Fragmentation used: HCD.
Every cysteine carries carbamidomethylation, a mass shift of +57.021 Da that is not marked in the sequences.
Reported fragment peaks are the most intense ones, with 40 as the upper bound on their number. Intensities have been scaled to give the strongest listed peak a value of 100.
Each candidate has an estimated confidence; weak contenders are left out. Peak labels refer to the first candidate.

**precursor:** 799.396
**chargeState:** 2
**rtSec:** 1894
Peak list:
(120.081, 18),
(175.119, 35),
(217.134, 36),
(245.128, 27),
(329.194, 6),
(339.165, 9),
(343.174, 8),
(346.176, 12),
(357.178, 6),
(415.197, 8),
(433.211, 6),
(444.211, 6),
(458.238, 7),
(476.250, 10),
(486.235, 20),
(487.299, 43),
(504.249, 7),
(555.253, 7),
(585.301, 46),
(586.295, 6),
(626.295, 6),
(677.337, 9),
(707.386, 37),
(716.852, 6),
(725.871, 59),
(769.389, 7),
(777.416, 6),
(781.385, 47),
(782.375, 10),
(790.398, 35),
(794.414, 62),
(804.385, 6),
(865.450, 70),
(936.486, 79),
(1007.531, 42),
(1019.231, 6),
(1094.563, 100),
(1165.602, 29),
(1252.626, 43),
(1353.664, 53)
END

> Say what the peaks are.
120.081 -> Imm-F | 175.119 -> y1 | 217.134 -> a2 | 245.128 -> b2 | 346.176 -> b3 | 357.178 -> PTSA internal | 415.197 -> b4-H2O | 433.211 -> b4 | 444.211 -> PTSAS internal | 476.250 -> a5 | 486.235 -> b5-H2O | 487.299 -> y4 | 504.249 -> b5 | 677.337 -> y14^2 | 707.386 -> y6 | 716.852 -> y15-H2O^2 | 725.871 -> y15^2 | 790.398 -> p-H2O^2 | 794.414 -> y7 | 804.385 -> b9 | 865.450 -> y8 | 936.486 -> y9 | 1007.531 -> y10 | 1094.563 -> y11 | 1165.602 -> y12 | 1252.626 -> y13 | 1353.664 -> y14

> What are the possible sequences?
FPTSASAAASGYPSKR - very likely

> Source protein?
Transcription factor Gibbin (AHDC1, Q5TGY3), residues 1249 to 1264.

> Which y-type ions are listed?
y1, y4, y6, y7, y8, y9, y10, y11, y12, y13, y14 and y15.